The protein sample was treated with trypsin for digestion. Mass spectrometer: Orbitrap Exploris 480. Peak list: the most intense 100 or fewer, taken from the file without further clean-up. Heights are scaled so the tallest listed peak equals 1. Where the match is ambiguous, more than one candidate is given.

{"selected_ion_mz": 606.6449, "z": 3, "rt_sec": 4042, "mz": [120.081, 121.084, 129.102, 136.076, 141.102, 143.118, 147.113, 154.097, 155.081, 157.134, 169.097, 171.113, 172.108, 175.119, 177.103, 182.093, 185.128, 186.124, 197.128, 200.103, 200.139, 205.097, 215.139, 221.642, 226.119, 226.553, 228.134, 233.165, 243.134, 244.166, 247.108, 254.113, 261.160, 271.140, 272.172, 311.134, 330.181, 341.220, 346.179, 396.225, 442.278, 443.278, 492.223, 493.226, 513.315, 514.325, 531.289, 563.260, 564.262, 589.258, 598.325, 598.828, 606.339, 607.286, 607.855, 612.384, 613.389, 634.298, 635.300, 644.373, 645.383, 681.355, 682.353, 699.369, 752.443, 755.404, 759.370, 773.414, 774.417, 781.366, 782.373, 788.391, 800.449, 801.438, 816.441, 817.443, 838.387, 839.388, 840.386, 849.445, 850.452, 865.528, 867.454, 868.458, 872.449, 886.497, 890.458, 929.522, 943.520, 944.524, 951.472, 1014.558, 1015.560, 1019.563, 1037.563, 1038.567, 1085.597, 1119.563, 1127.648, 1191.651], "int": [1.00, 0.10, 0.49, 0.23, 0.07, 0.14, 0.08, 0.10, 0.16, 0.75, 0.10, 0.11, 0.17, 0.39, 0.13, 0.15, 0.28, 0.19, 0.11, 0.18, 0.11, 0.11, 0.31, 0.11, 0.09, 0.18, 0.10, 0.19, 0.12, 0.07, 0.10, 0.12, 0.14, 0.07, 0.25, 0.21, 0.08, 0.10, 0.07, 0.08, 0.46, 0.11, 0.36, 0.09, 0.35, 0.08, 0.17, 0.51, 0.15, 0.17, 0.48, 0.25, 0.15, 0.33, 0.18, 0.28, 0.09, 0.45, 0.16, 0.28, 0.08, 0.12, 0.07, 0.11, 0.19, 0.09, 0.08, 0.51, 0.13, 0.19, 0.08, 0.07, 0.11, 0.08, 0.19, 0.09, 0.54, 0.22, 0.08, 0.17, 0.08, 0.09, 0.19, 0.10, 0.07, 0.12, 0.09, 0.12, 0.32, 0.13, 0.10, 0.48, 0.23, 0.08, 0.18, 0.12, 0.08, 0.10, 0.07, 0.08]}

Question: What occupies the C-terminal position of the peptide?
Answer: Arginine (R)

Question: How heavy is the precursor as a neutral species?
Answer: Applying (m/z − 1.00728) × 3 yields 1816.913 Da.

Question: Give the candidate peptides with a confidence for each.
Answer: EIGGKDVPALGFAAGMER
Conf.: very high

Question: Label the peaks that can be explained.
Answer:
120.081: imm(F)
121.084: imm(F) M+1
175.119: y1
200.103: internal-AAG
215.139: a2
228.134: internal-IGG
243.134: b2
492.223: y4
493.226: y4 M+1
563.260: y5
564.262: y5 M+1
634.298: y6
635.300: y6 M+1
681.355: b7-H2O
682.353: b7-H2O M+1
699.369: b7
781.366: y7
782.373: y7 M+1
838.387: y8
839.388: y8 M+1
840.386: y8 M+2
849.445: b9-H2O
850.452: b9-H2O M+1
867.454: b9
868.458: b9 M+1
951.472: y9
1037.563: b11
1038.567: b11 M+1
1119.563: y11
Probably mixed in: AIEEGKYVIGM[Oxidation]VAPAVR, 3+, precursor 607.00. Ions: b2 185.128, y4 442.278, y5 513.315, y6 612.384, y8 816.441, b8 890.458, y9 929.522, y11 1191.651